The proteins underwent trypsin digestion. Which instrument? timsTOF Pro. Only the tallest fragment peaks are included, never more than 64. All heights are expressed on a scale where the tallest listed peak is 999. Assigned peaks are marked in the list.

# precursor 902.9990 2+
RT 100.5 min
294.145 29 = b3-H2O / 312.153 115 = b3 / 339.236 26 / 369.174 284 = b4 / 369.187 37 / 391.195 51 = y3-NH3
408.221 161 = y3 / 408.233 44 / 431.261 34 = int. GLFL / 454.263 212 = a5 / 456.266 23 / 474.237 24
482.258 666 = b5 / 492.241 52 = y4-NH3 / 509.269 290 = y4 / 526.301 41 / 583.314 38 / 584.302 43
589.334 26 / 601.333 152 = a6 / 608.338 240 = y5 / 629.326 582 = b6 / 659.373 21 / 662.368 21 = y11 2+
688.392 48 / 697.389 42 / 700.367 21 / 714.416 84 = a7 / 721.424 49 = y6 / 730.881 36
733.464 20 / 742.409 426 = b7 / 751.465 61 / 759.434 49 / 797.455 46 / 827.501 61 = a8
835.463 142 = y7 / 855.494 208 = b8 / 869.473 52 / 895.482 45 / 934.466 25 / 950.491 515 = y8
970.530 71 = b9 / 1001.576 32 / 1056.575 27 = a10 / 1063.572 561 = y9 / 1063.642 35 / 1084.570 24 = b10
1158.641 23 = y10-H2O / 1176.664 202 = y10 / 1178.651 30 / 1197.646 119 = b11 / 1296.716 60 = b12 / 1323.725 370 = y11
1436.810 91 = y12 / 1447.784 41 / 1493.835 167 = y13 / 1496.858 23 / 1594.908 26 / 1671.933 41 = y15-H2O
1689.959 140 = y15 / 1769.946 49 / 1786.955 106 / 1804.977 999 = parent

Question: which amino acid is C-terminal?
K, that is, lysine.

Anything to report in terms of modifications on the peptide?
Nope.

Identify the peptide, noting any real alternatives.
DPVGLFLLDNIVTNFK
Confidence: confident, 99%

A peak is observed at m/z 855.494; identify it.
The annotation at m/z 855.494 is b8, which stands for the first 8 residues (DPVGLFLL), charge 1+.